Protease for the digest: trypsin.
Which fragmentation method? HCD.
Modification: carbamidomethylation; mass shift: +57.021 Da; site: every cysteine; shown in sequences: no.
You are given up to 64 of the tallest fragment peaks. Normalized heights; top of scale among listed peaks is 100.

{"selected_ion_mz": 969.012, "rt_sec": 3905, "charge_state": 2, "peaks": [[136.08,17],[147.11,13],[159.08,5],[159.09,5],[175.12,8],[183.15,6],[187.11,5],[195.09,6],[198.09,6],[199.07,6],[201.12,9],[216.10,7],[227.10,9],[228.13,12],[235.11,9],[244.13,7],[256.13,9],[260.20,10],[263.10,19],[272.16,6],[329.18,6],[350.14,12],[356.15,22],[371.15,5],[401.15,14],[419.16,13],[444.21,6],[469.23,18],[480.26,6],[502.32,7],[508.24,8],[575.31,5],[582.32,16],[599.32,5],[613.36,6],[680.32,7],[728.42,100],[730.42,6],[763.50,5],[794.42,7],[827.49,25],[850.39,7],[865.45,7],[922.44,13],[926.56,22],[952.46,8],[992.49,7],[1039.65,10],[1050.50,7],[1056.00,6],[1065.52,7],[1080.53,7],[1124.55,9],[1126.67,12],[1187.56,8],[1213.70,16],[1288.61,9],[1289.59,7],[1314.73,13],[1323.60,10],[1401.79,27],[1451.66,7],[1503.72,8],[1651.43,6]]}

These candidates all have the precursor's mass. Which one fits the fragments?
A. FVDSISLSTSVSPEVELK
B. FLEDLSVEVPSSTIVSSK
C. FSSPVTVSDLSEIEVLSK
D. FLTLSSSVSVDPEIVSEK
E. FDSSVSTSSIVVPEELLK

E = FDSSVSTSSIVVPEELLK.

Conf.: 99%
Peak annotations:
y6: 728.42
y13: 1401.79
y7: 827.49
internal-PEE: 356.15
y8: 926.56
b2: 263.10
internal-PEEL: 469.23
y11: 1213.70
internal-PEELL: 582.32
b4-H2O: 419.16
y1: 147.11
y10: 1126.67
b3: 350.14
y9: 1039.65
y2: 260.20
internal-PE: 227.10
internal-SI: 201.12
a2: 235.11
y4: 502.32
y5-H2O: 613.36
internal-SV: 187.11